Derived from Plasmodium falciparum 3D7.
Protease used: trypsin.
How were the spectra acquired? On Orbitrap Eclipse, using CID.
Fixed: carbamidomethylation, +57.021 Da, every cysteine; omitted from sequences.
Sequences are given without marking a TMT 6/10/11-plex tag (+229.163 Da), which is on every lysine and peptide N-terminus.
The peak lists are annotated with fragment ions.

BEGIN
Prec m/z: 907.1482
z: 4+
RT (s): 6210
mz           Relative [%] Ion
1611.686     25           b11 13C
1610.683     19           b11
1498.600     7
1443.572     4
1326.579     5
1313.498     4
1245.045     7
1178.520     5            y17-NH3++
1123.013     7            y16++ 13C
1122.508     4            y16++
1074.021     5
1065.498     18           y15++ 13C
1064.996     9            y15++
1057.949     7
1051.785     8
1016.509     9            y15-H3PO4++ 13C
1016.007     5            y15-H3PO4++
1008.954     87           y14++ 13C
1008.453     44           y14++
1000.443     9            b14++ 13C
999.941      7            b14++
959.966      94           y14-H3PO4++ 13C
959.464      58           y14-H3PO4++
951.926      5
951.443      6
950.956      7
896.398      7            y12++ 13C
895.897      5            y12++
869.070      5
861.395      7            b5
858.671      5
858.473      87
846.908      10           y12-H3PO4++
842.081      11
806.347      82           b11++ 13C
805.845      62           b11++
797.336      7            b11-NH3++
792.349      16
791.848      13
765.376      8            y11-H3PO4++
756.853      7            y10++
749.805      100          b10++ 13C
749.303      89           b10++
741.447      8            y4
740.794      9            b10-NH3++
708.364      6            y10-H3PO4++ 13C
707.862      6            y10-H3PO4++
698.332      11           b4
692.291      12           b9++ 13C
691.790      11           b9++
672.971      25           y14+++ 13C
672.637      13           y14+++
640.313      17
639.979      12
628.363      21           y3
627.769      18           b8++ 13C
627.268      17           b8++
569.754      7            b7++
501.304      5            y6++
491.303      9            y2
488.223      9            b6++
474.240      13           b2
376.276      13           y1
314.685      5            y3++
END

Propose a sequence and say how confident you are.
EDSHYNYDEDLPQYDS[Phospho]NDDFLIHDK (confidence 99%)